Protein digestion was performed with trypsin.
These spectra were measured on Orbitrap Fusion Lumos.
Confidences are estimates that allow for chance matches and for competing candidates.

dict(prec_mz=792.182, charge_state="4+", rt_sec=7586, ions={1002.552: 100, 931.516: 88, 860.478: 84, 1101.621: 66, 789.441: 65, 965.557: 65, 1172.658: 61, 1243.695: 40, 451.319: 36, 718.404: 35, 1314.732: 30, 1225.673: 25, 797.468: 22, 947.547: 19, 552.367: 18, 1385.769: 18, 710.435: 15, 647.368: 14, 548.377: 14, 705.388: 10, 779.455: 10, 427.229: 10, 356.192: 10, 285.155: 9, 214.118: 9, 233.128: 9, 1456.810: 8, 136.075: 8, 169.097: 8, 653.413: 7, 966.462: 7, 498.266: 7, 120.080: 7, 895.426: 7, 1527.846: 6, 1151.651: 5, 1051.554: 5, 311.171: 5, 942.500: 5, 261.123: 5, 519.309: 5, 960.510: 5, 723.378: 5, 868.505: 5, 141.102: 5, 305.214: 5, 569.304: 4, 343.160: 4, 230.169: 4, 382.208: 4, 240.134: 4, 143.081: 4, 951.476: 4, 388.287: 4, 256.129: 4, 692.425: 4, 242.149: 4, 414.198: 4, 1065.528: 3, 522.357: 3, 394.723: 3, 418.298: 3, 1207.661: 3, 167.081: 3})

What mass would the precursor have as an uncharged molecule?
Applying (m/z − 1.00728) × 4 yields 3164.699 Da.

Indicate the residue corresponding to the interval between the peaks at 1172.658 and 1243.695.
The step is 71.037; alanine (A) has residue mass 71.037 and matches it.

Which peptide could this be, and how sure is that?
* [TMTpro]-EAAAAAAAAVAAAAAAAAAAEPYPASGTTK[TMTpro]	99%

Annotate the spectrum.
| m/z | ion |
|---|---|
| 136.075 | imm. Y |
| 141.102 | int PA-CO |
| 143.081 | int AA |
| 169.097 | int PA |
| 214.118 | int AAA |
| 233.128 | int PY-CO |
| 242.149 | int AAV |
| 256.129 | int PAS |
| 261.123 | int PY |
| 285.155 | int AAAA |
| 305.214 | whole tag |
| 343.160 | int AAAE |
| 414.198 | int PASGT |
| 451.319 | y1+ |
| 552.367 | y2+ |
| 647.368 | b4+ |
| 653.413 | y3+ |
| 692.425 | y4-H2O+ |
| 710.435 | y4+ |
| 718.404 | b5+ |
| 779.455 | y5-H2O+ |
| 789.441 | b6+ |
| 797.468 | y5+ |
| 860.478 | b7+ |
| 868.505 | y6+ |
| 931.516 | b8+ |
| 947.547 | y7-H2O+ |
| 965.557 | y7+ |
| 1002.552 | b9+ |
| 1101.621 | b10+ |
| 1172.658 | b11+ |
| 1207.661 | y9-H2O+ |
| 1225.673 | y9+ |
| 1243.695 | b12+ |
| 1314.732 | b13+ |
| 1385.769 | b14+ |
| 1456.810 | b15+ |
| 1527.846 | b16+ |

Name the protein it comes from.
RNA demethylase ALKBH5 (Alkbh5, Q3TSG4), residues 29 to 58.

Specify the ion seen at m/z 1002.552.
What appears at m/z 1002.552 is b9+, namely the first 9 residues (EAAAAAAAA), charge 1+.

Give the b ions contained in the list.
b4, b5, b6, b7, b8, b9, b10, b11, b12, b13, b14, b15 and b16.

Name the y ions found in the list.
y1, y2, y3, y4, y5, y6, y7 and y9.